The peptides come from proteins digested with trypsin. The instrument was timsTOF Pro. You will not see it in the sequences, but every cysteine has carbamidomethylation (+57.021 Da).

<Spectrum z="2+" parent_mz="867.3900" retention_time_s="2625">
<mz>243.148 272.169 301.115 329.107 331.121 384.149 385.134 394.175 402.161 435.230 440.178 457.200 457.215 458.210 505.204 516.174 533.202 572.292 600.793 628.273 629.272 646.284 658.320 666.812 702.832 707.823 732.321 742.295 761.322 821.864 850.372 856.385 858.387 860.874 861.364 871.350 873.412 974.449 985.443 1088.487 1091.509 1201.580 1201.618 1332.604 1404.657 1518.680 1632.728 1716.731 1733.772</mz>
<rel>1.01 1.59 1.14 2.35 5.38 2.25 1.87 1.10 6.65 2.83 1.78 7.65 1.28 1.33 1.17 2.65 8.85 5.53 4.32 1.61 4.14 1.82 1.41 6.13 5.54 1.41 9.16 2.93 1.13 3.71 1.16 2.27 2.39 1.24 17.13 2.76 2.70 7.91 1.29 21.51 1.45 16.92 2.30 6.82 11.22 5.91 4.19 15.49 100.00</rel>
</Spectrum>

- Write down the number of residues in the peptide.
  Number of residues: 14.

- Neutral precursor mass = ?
  Taking the proton mass 1.00728 off the m/z and then multiplying by 2 gives 1732.765 Da.

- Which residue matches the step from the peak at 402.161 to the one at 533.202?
  The separation is 131.041, consistent with methionine (M) at residue mass 131.040.

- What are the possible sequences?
  TNDAMINIECHYPR, 0.99

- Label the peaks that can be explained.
  - 272.169: y2
- 301.115: internal-NDA
- 331.121: b3
- 384.149: b4-H2O
- 385.134: b4-NH3
- 402.161: b4
- 435.230: y3
- 505.204: a5
- 516.174: b5-NH3
- 533.202: b5
- 572.292: y4
- 628.273: b6-H2O
- 646.284: b6
- 666.812: y10^2
- 732.321: y5
- 856.385: b8-NH3
- 858.387: precursor-H2O^2
- 861.364: y6
- 873.412: b8
- 974.449: y7
- 1088.487: y8
- 1201.580: y9
- 1332.604: y10
- 1518.680: y12
- 1632.728: y13
- 1733.772: precursor

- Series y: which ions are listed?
  y2, y3, y4, y5, y6, y7, y8, y9, y10, y12 and y13.

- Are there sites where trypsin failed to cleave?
  Count: 0.

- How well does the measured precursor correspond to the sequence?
  Theory gives m/z 867.3903; the error is then -0.4 ppm.